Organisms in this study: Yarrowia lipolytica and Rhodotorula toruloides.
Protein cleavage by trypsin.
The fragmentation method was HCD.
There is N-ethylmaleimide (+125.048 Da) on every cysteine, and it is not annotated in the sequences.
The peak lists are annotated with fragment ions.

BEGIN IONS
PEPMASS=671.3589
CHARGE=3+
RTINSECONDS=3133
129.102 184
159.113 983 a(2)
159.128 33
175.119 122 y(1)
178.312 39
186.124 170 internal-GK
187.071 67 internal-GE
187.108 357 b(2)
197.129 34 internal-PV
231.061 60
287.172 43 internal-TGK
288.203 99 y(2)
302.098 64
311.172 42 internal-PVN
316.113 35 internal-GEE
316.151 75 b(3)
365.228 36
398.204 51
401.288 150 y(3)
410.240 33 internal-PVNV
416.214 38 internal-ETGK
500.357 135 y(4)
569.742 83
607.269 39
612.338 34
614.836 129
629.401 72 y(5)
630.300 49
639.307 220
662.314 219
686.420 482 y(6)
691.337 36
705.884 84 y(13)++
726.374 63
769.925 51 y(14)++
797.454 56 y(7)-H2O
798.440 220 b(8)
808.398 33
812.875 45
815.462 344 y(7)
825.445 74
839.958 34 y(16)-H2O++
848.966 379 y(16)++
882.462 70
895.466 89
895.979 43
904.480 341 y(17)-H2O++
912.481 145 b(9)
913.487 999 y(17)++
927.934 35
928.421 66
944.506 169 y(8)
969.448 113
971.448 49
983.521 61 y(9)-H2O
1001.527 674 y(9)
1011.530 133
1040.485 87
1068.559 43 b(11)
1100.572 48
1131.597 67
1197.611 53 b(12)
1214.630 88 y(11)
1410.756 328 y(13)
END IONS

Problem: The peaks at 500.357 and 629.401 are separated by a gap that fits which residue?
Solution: The observed gap, 129.044, agrees with the residue mass of glutamate (E), 129.043.

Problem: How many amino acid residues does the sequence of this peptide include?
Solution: Residues: 19.

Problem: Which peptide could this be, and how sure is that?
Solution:
  SVETGKPVNVGEEGEVLIR (prob. 0.99)

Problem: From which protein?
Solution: RHTO0S04e00848g1_1 (RHTO0S_04e00848g, A0A061ANA7, Rhodotorula toruloides), residues 442 to 460; the same sequence is also encoded elsewhere (other genes: 2).

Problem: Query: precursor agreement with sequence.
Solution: Calculation gives m/z 671.3601, hence an error of -1.8 ppm.

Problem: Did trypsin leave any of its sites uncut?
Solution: Zero missed sites.